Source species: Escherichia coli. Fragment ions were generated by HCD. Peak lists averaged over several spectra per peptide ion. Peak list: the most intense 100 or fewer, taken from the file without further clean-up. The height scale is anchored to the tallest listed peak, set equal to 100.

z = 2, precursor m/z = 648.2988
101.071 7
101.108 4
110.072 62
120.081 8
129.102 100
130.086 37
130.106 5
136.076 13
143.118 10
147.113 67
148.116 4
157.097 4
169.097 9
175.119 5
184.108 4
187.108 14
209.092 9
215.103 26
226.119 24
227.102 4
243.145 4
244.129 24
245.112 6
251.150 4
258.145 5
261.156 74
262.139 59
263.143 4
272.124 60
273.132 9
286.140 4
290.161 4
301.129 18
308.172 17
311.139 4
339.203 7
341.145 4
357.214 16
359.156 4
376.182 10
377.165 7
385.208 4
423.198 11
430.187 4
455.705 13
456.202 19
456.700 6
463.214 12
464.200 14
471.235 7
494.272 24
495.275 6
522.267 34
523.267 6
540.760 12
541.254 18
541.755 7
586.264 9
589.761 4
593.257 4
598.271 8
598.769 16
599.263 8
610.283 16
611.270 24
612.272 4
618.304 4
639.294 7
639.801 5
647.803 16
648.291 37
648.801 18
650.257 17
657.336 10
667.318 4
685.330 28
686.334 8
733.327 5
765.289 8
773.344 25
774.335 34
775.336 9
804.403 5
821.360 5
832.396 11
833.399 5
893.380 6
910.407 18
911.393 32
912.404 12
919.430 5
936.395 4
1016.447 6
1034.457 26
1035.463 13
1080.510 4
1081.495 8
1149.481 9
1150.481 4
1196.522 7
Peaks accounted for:
147.113 → y1 +K
262.139 → y2 +N[+0.9840]
377.165 → y3 +D
464.200 → y4 +S
611.270 → y5 +F
774.335 → y6 +Y
911.393 → y7 +H
456.202 → y7^2+
1081.495 → y9 +GL
541.254 → y9^2+
1196.522 → y10 +D
598.769 → y10^2+
215.103 → b2 +VD
272.124 → b3 +G
385.208 → b4 +L
522.267 → b5 +H
685.330 → b6 +Y
832.396 → b7 +F
919.430 → b8 +S
1034.457 → b9 +D
1149.481 → b10 +N[+0.9840]
129.102 → y1-H2O
130.086 → y1-NH3
245.112 → y2-NH3
359.156 → y3-H2O
593.257 → y5-H2O
893.380 → y7-H2O
589.761 → y10-H2O^2+
667.318 → b6-H2O
1016.447 → b9-H2O
187.108 → a2
244.129 → a3
357.214 → a4
494.272 → a5
657.336 → a6
804.403 → a7
639.294 → prec-H2O^2+
648.291 → prec^2+
251.150 → int. LH
273.132 → int. HY-CO
286.140 → int. DGL
301.129 → int. HY
308.172 → int. GLH
311.139 → int. YF
423.198 → int. DGLH
471.235 → int. GLHY
101.108 → imm(K)
110.072 → imm(H)
120.081 → imm(F)
136.076 → imm(Y)
130.106 → y1-H2O 13C
148.116 → y1 13C
263.143 → y2 13C
456.700 → y7^2+ 13C
495.275 → a5 13C
523.267 → b5 13C
541.755 → y9^2+ 13C
599.263 → y10^2+ 13C
612.272 → y5 13C
639.801 → prec-H2O^2+ 13C
648.801 → prec^2+ 13C
686.334 → b6 13C
775.336 → y6 13C
833.399 → b7 13C
912.404 → y7 13C
1035.463 → b9 13C
1150.481 → b10 13C
ID: VDGLHYFSDN[+0.9840]K (secure)
Calculated mass: 1294.5830 Da; Matched intensity: 75%; Organism: Escherichia coli; Order not fixed by the main ion series: none